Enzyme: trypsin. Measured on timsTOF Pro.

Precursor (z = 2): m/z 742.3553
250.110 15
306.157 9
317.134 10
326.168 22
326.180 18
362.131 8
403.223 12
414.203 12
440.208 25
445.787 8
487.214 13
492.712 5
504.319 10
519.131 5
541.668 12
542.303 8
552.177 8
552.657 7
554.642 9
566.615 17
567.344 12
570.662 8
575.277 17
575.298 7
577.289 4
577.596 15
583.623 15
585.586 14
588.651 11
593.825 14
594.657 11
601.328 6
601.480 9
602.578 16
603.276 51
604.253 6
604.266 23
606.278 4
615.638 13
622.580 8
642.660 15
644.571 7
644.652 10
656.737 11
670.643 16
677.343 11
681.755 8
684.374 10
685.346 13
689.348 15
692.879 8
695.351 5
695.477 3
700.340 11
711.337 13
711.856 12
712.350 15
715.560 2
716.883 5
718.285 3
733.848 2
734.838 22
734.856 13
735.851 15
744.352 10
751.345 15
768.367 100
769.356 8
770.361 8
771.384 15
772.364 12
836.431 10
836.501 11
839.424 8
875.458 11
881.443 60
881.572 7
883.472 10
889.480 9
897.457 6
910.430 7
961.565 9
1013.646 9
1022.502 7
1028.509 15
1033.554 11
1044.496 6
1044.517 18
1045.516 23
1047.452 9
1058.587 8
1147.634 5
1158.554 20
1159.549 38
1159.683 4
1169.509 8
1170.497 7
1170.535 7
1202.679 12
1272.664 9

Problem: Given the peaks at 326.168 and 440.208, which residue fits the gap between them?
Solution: The gap amounts to 114.040; the matching residue is asparagine (N) at residue mass 114.043.

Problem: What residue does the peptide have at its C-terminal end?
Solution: It is arginine (R).

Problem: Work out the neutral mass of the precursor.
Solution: Computed: 1482.696 Da. Method: (m/z − 1.00728) × 2.

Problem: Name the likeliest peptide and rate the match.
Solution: DPINYLGEYLMR
Confidence in the match: near certain, 99%
Competing matches: none found

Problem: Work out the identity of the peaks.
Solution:
y2 306.157
y5 711.337
y6 768.367
y7 881.443
y8 1044.517
y9 1158.554
b3 326.168
b4 440.208
b5 603.276
y6-NH3 751.345
b9-H2O 1047.452
a5 575.277
prec-NH3++ 733.848
int. PINYL 601.328
y8 isotope 1045.516

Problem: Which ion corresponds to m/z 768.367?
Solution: m/z 768.367 is labelled y6, which refers to the last 6 residues (GEYLMR), charge 1+.